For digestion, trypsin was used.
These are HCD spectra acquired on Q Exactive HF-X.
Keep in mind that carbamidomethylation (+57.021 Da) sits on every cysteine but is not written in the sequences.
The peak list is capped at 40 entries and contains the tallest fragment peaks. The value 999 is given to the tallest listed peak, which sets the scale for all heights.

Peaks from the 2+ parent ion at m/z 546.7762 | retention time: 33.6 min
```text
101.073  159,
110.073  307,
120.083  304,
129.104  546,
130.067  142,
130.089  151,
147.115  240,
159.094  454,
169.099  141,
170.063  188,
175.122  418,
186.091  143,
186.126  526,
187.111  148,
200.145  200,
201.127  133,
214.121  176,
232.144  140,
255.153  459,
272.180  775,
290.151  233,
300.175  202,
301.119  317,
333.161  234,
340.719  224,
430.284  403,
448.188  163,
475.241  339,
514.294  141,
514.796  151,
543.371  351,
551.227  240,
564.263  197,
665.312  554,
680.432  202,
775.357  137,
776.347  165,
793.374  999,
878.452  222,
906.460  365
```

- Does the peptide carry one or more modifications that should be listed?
  No, nothing to report.

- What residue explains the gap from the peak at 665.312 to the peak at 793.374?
  They sit 128.062 apart, and that matches glutamine (Q) (residue mass 128.059).

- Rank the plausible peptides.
  1. WLQTTQCR [99%]

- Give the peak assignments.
  793.37 [y6+]; 272.18 [a2+]; 665.31 [y5+]; 159.09 [immonium W]; 175.12 [y1+]; 906.46 [y7+]; 333.16 [y5++]; 300.18 [b2+]; 564.26 [y4+]; 776.35 [y6-NH3+]; 101.07 [immonium Q]; 775.36 [y6-H2O+]